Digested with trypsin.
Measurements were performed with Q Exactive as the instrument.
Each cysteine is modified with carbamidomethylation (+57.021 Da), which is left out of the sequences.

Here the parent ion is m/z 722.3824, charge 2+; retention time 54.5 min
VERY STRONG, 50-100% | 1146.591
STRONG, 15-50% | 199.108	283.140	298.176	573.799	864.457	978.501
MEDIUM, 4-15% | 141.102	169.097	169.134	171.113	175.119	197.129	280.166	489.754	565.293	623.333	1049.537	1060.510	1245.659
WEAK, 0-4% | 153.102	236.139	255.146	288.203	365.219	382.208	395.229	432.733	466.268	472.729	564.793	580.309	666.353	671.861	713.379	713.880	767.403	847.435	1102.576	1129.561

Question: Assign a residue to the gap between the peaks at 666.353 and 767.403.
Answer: The difference is 101.050, which corresponds to threonine (T), residue mass 101.048.

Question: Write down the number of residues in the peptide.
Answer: Its length is 13 residues.

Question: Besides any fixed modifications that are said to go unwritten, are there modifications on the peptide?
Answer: Negative.

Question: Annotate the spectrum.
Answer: y1 +R at 175.119, y2 +L at 288.203, y5 +TNY at 666.353, y6 +T at 767.403, y7 +P at 864.457, y7^2 at 432.733, y8 +N at 978.501, y8^2 at 489.754, y9 +A at 1049.537, y10 +P at 1146.591, y10^2 at 573.799, y11 +V at 1245.659, y11^2 at 623.333, y12^2 +P at 671.861, b2 +TP at 199.108, b3 +V at 298.176, b4 +P at 395.229, b5 +A at 466.268, b6 +N at 580.309, y7-NH3 at 847.435, y10-NH3 at 1129.561, y10-H2O^2 at 564.793, b3-H2O at 280.166, a2 at 171.113, prec-H2O^2 at 713.379, int PA-CO at 141.102, int PA at 169.097, int PV-CO at 169.134, int PV at 197.129, int PAN at 283.140, int PVPA at 365.219, int VPAN at 382.208, prec-H2O^2+i at 713.880

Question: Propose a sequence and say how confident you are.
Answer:
1) TPVPANPTTNYLR [99%]

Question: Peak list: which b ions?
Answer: b2, b3, b4, b5 and b6.

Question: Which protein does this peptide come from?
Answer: Catalase (EHO51_12480, A0A3G8M6V1, Methylocystis rosea), residues 319 to 331.

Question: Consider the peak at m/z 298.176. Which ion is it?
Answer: The peak at m/z 298.176 is b3: the first 3 residues (TPV), charge 1+.

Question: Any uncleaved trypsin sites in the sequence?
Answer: None.